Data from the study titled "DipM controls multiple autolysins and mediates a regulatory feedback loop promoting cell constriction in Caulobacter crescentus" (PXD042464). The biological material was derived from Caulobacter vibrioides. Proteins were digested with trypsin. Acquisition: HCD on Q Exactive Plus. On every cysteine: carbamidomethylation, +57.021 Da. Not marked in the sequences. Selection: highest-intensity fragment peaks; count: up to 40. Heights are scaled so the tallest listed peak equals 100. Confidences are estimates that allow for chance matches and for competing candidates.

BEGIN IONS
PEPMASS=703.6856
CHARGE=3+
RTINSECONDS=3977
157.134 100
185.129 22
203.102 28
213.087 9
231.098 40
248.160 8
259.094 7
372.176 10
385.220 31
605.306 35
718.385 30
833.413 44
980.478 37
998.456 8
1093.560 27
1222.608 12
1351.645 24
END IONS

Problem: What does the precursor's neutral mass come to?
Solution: The neutral mass is 2108.035 Da, from (m/z − 1.00728) × 3.

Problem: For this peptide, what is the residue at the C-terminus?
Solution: Lysine [K].

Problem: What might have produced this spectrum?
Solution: ALTETELEELFDLGYHTK, probability 0.99

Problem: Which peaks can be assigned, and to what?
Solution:
248.160: y2+
385.220: y3+
605.306: y5+
718.385: y6+
833.413: y7+
980.478: y8+
1093.560: y9+
1222.608: y10+
1351.645: y11+
185.129: b2+
998.456: b9-H2O+
157.134: a2+
203.102: int TE-CO
213.087: int TE-H2O
231.098: int TE
259.094: int EE
372.176: int ELE

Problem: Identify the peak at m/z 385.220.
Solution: That's y3+ at m/z 385.220, in other words the last 3 residues (HTK), charge 1+.